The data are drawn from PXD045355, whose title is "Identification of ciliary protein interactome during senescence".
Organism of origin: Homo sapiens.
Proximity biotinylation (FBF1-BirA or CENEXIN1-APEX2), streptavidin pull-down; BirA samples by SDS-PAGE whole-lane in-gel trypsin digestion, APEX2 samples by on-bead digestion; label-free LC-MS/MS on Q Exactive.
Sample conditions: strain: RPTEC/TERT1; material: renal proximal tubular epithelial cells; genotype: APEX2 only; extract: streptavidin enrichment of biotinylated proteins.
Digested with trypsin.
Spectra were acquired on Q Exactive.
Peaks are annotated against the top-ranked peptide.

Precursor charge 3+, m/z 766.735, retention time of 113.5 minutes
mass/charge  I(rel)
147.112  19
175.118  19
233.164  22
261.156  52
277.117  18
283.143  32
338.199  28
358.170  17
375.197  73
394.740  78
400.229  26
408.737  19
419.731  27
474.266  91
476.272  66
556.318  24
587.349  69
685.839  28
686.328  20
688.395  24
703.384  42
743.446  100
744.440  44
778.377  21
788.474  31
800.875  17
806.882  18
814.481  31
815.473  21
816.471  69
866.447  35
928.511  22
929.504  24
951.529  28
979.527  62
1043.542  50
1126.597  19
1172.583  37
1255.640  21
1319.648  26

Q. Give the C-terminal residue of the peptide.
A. K = lysine.

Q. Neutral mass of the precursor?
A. Computed: 2297.183 Da. Method: (m/z − 1.00728) × 3.

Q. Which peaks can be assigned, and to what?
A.
147.11,y1 +K
261.16,y2 +N
375.20,y3 +N
474.27,y4 +V
587.35,y5 +I
743.45,y7 +GV
814.48,y8 +A
928.51,y9 +N
1043.54,y10 +D
1172.58,y11 +E
1319.65,y12 +F
400.23,b3 +RKD
556.32,b5 +GV
703.38,b6 +F
816.47,b7 +L
408.74,b7++
979.53,b8 +Y
1126.60,b9 +F
1255.64,b10 +E
685.84,b11++ +D
778.38,b13++ +NA
806.88,b14++ +G
358.17,y3-NH3
788.47,a7
277.12,FE internal

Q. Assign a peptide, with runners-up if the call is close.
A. RKDGVFLYFEDNAGVIVNNK (0.99)

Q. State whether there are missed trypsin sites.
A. n = 2; after R1 and K2.